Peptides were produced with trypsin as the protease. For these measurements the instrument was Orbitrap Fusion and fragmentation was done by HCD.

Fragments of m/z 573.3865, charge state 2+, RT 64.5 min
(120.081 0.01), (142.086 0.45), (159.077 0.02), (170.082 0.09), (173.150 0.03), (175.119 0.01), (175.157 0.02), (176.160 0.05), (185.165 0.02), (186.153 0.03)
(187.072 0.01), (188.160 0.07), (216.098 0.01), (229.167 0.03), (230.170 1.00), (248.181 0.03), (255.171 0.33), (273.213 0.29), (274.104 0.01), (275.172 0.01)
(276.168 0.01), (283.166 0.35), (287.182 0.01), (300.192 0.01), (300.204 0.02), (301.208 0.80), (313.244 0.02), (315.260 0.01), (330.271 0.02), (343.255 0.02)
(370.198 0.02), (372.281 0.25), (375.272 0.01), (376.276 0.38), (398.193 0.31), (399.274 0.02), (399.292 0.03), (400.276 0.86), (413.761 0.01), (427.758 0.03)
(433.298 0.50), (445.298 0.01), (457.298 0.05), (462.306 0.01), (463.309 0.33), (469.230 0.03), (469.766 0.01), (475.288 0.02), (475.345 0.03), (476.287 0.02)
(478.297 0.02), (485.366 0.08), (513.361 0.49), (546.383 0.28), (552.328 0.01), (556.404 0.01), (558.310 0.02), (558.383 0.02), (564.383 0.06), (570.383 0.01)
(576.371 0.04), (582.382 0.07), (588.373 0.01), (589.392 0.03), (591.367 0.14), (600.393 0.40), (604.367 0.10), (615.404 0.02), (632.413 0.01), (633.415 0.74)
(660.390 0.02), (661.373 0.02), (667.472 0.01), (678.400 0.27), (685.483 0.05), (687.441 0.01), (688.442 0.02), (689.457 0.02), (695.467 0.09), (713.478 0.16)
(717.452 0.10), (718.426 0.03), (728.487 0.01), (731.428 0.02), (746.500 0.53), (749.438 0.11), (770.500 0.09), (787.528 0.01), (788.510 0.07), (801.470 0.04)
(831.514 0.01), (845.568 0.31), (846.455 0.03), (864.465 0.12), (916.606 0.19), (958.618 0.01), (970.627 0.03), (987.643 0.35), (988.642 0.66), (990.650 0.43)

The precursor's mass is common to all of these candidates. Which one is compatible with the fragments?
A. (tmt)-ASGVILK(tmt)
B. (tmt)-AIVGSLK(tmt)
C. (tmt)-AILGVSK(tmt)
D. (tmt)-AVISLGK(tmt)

D: (tmt)-AVISLGK(tmt). How many b and y ions does each candidate match? 4 for A, 7 for B, 5 for C and 12 for D.

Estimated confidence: 99%
Peak identities: y1 at 376.276 | y2 at 433.298 | y3 at 546.383 | y4 at 633.415 | y5 at 746.500 | y6 at 845.568 | b1 at 301.208 | b2 at 400.276 | b3 at 513.361 | b4 at 600.393 | b5 at 713.478 | b6 at 770.500 | y4-18 at 615.404 | y5-18 at 728.487 | b4-18 at 582.382 | b5-18 at 695.467 | a1 at 273.213 | a2 at 372.281 | a3 at 485.366 | a5 at 685.483 | p-18(2+) at 564.383 | internal VIS at 300.192 | tag ion at 230.170